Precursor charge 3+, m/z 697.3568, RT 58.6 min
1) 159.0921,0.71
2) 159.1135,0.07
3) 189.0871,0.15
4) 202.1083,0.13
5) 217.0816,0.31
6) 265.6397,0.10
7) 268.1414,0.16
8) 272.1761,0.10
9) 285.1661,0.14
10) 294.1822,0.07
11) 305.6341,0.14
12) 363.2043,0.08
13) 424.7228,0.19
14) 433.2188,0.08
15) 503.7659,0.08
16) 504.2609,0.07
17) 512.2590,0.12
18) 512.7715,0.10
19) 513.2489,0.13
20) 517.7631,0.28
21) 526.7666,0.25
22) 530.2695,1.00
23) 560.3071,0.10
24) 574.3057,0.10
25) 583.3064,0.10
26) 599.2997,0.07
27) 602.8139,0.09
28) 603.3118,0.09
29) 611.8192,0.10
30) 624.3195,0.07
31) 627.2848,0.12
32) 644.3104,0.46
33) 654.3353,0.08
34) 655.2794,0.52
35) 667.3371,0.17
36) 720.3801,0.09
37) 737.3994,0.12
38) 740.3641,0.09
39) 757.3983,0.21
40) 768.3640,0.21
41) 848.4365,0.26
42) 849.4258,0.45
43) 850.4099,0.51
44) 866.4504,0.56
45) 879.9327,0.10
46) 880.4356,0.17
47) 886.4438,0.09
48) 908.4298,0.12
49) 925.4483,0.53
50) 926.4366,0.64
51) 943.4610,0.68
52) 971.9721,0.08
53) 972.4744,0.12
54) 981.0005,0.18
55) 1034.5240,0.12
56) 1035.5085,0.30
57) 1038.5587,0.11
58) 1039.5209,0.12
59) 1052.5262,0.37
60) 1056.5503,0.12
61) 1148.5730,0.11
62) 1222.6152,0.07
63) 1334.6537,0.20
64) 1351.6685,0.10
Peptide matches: unknown

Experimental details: Organism: Mus musculus. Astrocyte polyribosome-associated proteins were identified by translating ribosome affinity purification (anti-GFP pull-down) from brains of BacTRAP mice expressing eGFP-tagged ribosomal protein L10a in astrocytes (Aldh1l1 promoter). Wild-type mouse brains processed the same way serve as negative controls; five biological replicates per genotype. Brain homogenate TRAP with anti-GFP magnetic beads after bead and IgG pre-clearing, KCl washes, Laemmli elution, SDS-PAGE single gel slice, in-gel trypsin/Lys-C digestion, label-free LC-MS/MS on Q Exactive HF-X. Proteolytic enzyme: trypsin. Precursors were fragmented using HCD.